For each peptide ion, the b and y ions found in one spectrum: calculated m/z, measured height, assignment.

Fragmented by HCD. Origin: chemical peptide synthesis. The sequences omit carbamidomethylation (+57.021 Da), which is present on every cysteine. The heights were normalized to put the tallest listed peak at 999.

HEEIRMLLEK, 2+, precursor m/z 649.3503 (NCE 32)
147.113	999	y_1
267.109	615	b_2
276.155	239	y_2
389.239	71	y_3
396.151	92	b_3
398.692	63	b_6²⁺
455.234	173	b_7²⁺
511.776	155	b_8²⁺
576.298	438	b_9²⁺
902.549	149	y_7
909.461	176	b_7
1022.545	200	b_8
1031.592	338	y_8
1151.588	156	b_9
1160.634	422	y_9

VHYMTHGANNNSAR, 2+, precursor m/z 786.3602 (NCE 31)
175.119	89	y_1
237.135	999	b_2
400.198	878	b_3
470.721	240	y_9²⁺
521.245	139	y_10²⁺
531.238	102	b_4
561.274	62	y_5
586.765	91	y_11²⁺
632.286	123	b_5
668.297	693	y_12²⁺
675.317	40	y_6
736.826	604	y_13²⁺
746.354	92	y_7
769.345	75	b_6
803.375	920	y_8
940.434	671	y_9
1041.482	696	y_10
1172.523	777	y_11
1335.586	849	y_12

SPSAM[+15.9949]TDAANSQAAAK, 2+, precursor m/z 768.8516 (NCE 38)
147.113	892	y_1
185.092	999	b_2
218.150	980	y_2
272.124	484	b_3
289.187	621	y_3
343.161	689	b_4
360.224	819	y_4
488.283	376	y_5
575.315	628	y_6
689.358	658	y_7
760.395	942	y_8
831.432	727	y_9
946.459	943	y_10
1047.506	648	y_11
1049.420	393	b_11
1194.542	421	y_12

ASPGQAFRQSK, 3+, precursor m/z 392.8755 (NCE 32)
147.113	287	y_1
159.076	449	b_2
234.145	216	y_2
333.190	30	y_5²⁺
362.203	31	y_3
368.709	112	y_6²⁺
432.738	125	y_7²⁺
461.249	999	y_8²⁺
509.775	652	y_9²⁺
515.757	8	b_10²⁺
518.305	110	y_4
553.291	46	y_10²⁺
665.373	274	y_5
736.410	586	y_6
864.469	147	y_7
921.490	528	y_8

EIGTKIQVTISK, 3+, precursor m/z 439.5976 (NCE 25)
147.113	25	y_1
224.642	13	y_4²⁺
234.145	96	y_2
243.134	20	b_2
274.176	7	y_5²⁺
338.205	9	y_6²⁺
347.229	52	y_3
394.747	9	y_7²⁺
448.277	151	y_4
458.795	138	y_8²⁺
509.319	47	y_9²⁺
537.830	999	y_10²⁺
547.345	115	y_5
594.372	21	y_11²⁺
675.404	74	y_6
788.488	76	y_7
916.583	11	y_8

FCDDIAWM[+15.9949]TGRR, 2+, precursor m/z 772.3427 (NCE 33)
175.119	648	y_1
308.106	350	b_2
423.133	186	b_3
503.766	999	y_8²⁺
538.160	515	b_4
561.280	713	y_9²⁺
651.244	163	b_5
698.808	86	y_11²⁺
722.281	170	b_6
893.441	81	y_7

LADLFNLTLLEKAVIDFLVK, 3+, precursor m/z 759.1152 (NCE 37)
147.113	319	y_1
185.128	462	b_2
246.181	306	y_2
300.155	999	b_3
359.265	113	y_3
413.239	80	b_4
506.334	174	y_4
621.361	109	y_5
734.445	157	y_6
904.550	118	y_8
1032.645	151	y_9
1161.688	89	y_10
1274.772	106	y_11
1488.904	144	y_13

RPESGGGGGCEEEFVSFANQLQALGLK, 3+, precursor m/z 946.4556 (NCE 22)
147.113	211	y_1
254.161	18	b_2
260.197	103	y_2
317.218	864	y_3
383.204	14	b_3
430.302	224	y_4
470.236	14	b_4
492.795	42	y_9²⁺
501.340	355	y_5
522.712	29	b_11²⁺
528.314	39	y_10²⁺
584.279	19	b_6
587.233	144	b_12²⁺
601.848	115	y_11²⁺
629.398	324	y_6
641.300	15	b_7
645.364	206	y_12²⁺
651.754	532	b_13²⁺
694.898	93	y_13²⁺
698.322	15	b_8
725.289	906	b_14²⁺
742.482	337	y_7
755.343	19	b_9
768.433	48	y_14²⁺
774.823	999	b_15²⁺
818.339	468	b_16²⁺
870.541	142	y_8
891.873	211	b_17²⁺
915.374	21	b_10
927.392	464	b_18²⁺
984.413	51	b_19²⁺
984.584	569	y_9
1044.416	42	b_11
1048.442	184	b_20²⁺
1055.621	602	y_10
1104.984	156	b_21²⁺
1169.014	118	b_22²⁺
1173.459	49	b_12
1202.689	252	y_11
1204.532	109	b_23²⁺
1261.074	235	b_24²⁺
1289.721	621	y_12
1302.501	130	b_13
1346.127	45	b_26²⁺
1388.790	112	y_13
1449.570	78	b_14
1535.858	33	y_14
1548.638	126	b_15
1635.670	44	b_16

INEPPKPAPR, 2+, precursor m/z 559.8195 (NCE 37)
175.119	28	y_1
228.134	330	b_2
272.172	32	y_2
284.682	47	y_5²⁺
333.208	130	y_6²⁺
357.177	82	b_3
381.735	999	y_7²⁺
440.262	560	y_4
446.256	29	y_8²⁺
503.277	86	y_9²⁺
568.357	66	y_5
665.409	600	y_6
762.462	867	y_7
891.505	115	y_8
1005.548	100	y_9

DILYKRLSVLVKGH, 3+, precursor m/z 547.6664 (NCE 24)
156.077	999	y_1
213.098	100	y_2
229.118	280	b_2
341.193	28	y_3
342.202	101	b_3
440.262	52	y_4
504.819	39	y_9²⁺
544.827	50	b_9²⁺
553.346	70	y_5
568.867	213	y_10²⁺
601.369	34	b_10²⁺
650.398	440	y_11²⁺
650.903	302	b_11²⁺
652.414	36	y_6
706.940	648	y_12²⁺
714.951	68	b_12²⁺
743.461	180	b_13²⁺

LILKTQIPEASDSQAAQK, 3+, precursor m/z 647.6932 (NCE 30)
147.113	105	y_1
227.175	314	b_2
275.171	71	y_2
340.259	47	b_3
346.208	89	y_3
349.234	63	b_6²⁺
417.246	132	y_4
453.220	37	y_9²⁺
468.354	41	b_4
518.824	29	b_9²⁺
545.304	46	y_5
566.267	999	y_11²⁺
632.336	228	y_6
697.461	471	b_6
747.363	219	y_7
801.410	69	y_15²⁺
810.545	540	b_7
834.395	409	y_8
857.952	240	y_16²⁺
905.432	474	y_9
1034.475	177	y_10
1036.640	58	b_9
1131.528	468	y_11

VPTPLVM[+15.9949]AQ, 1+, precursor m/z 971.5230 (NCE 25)
147.076	8	y_1
197.128	18	b_2
218.114	18	y_2
298.176	31	b_3
365.149	95	y_3
395.229	12	b_4
464.217	84	y_4
508.313	300	b_5
577.301	5	y_5
607.381	495	b_6
674.354	999	y_6
754.417	334	b_7
775.402	139	y_7
825.454	426	b_8
872.455	146	y_8

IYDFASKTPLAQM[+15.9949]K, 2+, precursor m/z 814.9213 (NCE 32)
147.113	130	y_1
277.155	348	b_2
294.148	391	y_2
392.182	999	b_3
422.207	102	y_3
493.244	245	y_4
510.281	36	y_9²⁺
512.261	46	b_9²⁺
539.250	121	b_4
545.800	26	y_10²⁺
604.322	24	b_11²⁺
606.328	39	y_5
610.287	132	b_5
619.334	143	y_11²⁺
668.351	45	b_12²⁺
676.848	193	y_12²⁺
697.319	26	b_6
703.381	702	y_6
758.379	160	y_13²⁺
804.428	375	y_7
825.414	78	b_7
926.462	315	b_8
932.523	143	y_8
1019.555	393	y_9
1023.515	27	b_9
1090.593	272	y_10
1136.599	62	b_10
1207.636	75	b_11
1237.661	101	y_11
1335.694	67	b_12
1352.688	148	y_12
1515.751	32	y_13

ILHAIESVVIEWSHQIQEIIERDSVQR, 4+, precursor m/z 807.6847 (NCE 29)
175.119	12	y_1
227.175	42	b_2
380.707	4	y_6²⁺
489.278	8	y_4
548.355	11	b_5
558.312	6	y_9²⁺
613.322	5	y_15³⁺
675.348	14	y_16³⁺
677.398	10	b_6
686.863	10	y_11²⁺
718.363	8	y_17³⁺
743.405	20	y_12²⁺
756.057	8	y_18³⁺
789.080	7	y_19³⁺
807.936	999	b_14²⁺
851.114	8	y_21³⁺
863.499	7	b_8
875.963	23	y_14²⁺
889.449	7	y_7
894.128	6	y_22³⁺
919.479	23	y_15²⁺
962.567	16	b_9
1001.188	18	y_25³⁺
1002.533	10	y_8
1012.519	26	y_16²⁺
1077.040	17	y_17²⁺
1133.582	14	y_18²⁺